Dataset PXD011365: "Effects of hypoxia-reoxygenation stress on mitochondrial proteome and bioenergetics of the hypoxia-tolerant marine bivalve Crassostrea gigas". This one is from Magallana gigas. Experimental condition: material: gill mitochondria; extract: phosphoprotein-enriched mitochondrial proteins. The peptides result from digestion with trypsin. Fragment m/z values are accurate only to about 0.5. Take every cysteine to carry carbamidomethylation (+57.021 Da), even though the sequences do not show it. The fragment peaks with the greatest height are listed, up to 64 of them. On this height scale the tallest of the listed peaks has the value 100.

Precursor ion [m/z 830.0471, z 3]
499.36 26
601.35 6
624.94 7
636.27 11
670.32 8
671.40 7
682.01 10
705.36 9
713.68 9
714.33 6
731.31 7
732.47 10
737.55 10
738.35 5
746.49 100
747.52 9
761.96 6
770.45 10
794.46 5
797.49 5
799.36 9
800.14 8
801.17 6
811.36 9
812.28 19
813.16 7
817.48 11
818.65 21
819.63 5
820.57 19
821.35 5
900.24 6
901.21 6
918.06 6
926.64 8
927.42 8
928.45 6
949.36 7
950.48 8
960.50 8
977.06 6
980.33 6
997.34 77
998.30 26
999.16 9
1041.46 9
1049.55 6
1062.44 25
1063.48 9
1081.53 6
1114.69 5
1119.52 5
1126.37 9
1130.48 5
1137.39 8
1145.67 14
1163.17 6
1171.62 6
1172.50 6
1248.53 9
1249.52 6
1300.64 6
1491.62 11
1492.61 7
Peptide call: VVQEIHDQIGENEPTYDEMNK - 99%
Modifications: none; Calculated monoisotopic mass: 2487.1224 Da; Error: -1.2 ppm; Explained intensity: 59%; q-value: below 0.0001; Precursor neutral mass: 2487.119 Da; Residues whose order the peaks leave open: E4-I5, H6-D7, D17-N20
Labelled peaks:
499.36 26 y8^2
601.35 6 none
624.94 7 b11^2
636.27 11 y5
670.32 8 none
671.40 7 none
682.01 10 b12^2
705.36 9 none
713.68 9 y12^2
714.33 6 none
731.31 7 none
732.47 10 none
737.55 10 none
738.35 5 none
746.49 100 b13^2
747.52 9 none
761.96 6 none
770.45 10 y13^2
794.46 5 none
797.49 5 none
799.36 9 y6
800.14 8 none
801.17 6 none
811.36 9 none
812.28 19 none
813.16 7 none
817.48 11 none
818.65 21 none
819.63 5 none
820.57 19 none
821.35 5 b7
900.24 6 y7
901.21 6 none
918.06 6 none
926.64 8 none
927.42 8 b16^2
928.45 6 none
949.36 7 b8
950.48 8 none
960.50 8 y16^2
977.06 6 none
980.33 6 y8-NH3
997.34 77 y8
998.30 26 y8 13C
999.16 9 none
1041.46 9 none
1049.55 6 none
1062.44 25 b9
1063.48 9 b9 13C
1081.53 6 y18^2
1114.69 5 none
1119.52 5 b10
1126.37 9 y9
1130.48 5 none
1137.39 8 none
1145.67 14 y19^2
1163.17 6 none
1171.62 6 b20^2
1172.50 6 none
1248.53 9 b11
1249.52 6 b11 13C
1300.64 6 none
1491.62 11 b13
1492.61 7 b13 13C